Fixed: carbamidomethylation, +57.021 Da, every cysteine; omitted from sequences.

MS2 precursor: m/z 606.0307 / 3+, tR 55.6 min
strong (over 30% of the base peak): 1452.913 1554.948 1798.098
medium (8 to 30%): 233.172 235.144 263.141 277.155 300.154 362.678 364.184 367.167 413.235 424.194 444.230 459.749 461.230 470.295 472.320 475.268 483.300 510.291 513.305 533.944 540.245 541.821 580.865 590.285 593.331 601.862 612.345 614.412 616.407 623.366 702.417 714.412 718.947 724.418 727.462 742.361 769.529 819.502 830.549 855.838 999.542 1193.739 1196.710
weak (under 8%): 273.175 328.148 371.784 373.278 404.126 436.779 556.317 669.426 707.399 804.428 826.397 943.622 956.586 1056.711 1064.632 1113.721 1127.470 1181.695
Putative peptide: YVTPEIGLLTLKDIIK (99%)
Mods: none | Calculated mass: 1815.0757 Da | Mass error: -3.0 ppm | Bonds covered: 9 of 15 | Protein: S1 motif domain-containing protein (SAMN05444388_101924, A0A1M5HMM2) | Position in protein: 591-606 | Taxon: Flavobacterium johnsoniae | Precursor neutral mass: 1815.070 Da | Order taken from the database: Y1-V2, P4-E5, T10-L11, K12-D13, I14-K16
Peak assignments: y3 at 373.28, y5 at 616.41, y7 at 830.55, y8 at 943.62, y8++ at 472.32, y9 at 1056.71, y10 at 1113.72, y13 at 1452.91, b2 at 263.14, b3 at 364.18, b5 at 590.29, y4-H2O at 470.30, y12-H2O++ at 669.43, a2 at 235.14

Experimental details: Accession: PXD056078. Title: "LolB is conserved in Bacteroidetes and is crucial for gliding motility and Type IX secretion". The sample material stems from Flavobacterium johnsoniae. Digestion was done with trypsin. The mass spectrometer used for acquisition was timsTOF Pro.